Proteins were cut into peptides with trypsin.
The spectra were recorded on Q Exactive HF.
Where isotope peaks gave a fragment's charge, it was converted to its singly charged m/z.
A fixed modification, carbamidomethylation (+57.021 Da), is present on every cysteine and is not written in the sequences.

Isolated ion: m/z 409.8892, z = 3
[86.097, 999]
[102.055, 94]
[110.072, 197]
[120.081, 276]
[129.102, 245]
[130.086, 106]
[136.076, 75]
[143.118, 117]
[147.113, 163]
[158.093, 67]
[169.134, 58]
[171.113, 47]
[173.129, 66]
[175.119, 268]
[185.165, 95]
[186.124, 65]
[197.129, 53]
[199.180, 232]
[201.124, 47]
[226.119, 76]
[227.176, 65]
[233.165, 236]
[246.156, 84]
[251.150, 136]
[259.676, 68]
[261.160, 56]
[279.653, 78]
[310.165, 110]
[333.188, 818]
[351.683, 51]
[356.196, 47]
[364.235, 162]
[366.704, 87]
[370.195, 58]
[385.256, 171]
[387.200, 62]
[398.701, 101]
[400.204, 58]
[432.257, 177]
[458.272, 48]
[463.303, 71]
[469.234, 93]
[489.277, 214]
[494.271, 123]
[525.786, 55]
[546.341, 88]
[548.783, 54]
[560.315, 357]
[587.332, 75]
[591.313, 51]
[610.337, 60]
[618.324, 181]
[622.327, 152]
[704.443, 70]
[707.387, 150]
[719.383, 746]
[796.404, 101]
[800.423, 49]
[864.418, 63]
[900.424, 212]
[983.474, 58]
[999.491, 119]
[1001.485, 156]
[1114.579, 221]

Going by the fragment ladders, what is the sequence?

The uncharged mass of the precursor at m/z 409.8892 (3+) is 1226.646 Da.

y series | from C-terminus | start H2O + H+ (19.018):
y1 175.119: +156.101 = R
y2 246.156: +71.037 = A
y3 333.188: +87.032 = S
y4 432.257: +99.069 = V
y5 489.277: +57.020 = G
y6 618.324: +129.047 = E
y8 864.418: +246.094 = a gap that could be M(+15.99) + V
y9 1001.485: +137.067 = H
Final y -> MH+: 226.17 = tentatively L/I + L/I

b ions: N-terminus first, starting mass one proton (1.007):
b2 227.176: +226.169 = tentatively L/I + L/I
b3 364.235: +137.059 = H
b4 463.303: +99.068 = V
b5 610.337: +147.034 = M(+15.99)
b? 796.404: +186.067 = a gap that could be W, or A + D, or E + G

Reading, N- to C-terminus: (226.169 Da)HVM[Oxidation]EGVSAR (unresolved stretches are given as masses).

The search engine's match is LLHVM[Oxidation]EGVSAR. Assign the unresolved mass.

226.169: LL, 226.168 by calculation
Peptide mass: 1226.644 Da (calculated).

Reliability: very high
Fragment matches: 175.12: y1 | 246.16: y2 | 333.19: y3 | 432.26: y4 | 489.28: y5 | 618.32: y6 | 864.42: y8 | 1001.49: y9 | 227.18: b2 | 364.24: b3 | 463.30: b4 | 610.34: b5 | 370.20: b6^2 | 796.40: b7 | 398.70: b7^2 | 158.09: y1-17 | 800.42: y8-64 | 983.47: y9-18 | 548.78: y10-18^2 | 546.34: b5-64 | 199.18: a2 | 251.15: int. LH | 86.10: immonium L/I | 102.06: immonium E | 110.07: immonium H